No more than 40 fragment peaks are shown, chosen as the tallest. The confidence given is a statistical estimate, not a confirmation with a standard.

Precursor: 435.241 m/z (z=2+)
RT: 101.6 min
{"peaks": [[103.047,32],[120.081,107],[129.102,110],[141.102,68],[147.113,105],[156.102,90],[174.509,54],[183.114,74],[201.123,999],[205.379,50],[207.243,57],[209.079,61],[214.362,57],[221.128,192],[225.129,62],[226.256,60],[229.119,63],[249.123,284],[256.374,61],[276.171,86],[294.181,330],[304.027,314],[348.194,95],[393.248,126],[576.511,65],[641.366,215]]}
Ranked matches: {"DITFVFK": "98%"}
Theoretical neutral mass: 868.4695 Da
Share of listed intensity explained: 71%
Bond coverage: 4 of 6
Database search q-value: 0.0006
Annotation:
mz,ion
120.08,F immonium
129.10,y_1-18
147.11,y_1
201.12,a_2
221.13,TF-28 internal
229.12,b_2
249.12,TF internal
276.17,y_2-18
294.18,y_2
348.19,TFV internal
393.25,y_3
641.37,y_5

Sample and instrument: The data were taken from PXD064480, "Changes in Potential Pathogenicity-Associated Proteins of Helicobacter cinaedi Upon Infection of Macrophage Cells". The sample material stems from Helicobacter cinaedi CCUG 18818 = ATCC BAA-847. Bacterial cells lysed in SDS/urea, reduced with DTT, alkylated with iodoacetamide, trypsin digested, StageTip desalted; nanoLC on 50 cm C18 column, Q Exactive HF-X DDA top-15 HCD; Mascot and X! Tandem search. Recorded for this sample: strain: ATCC BAA-847. Enzymatic digestion was performed using trypsin.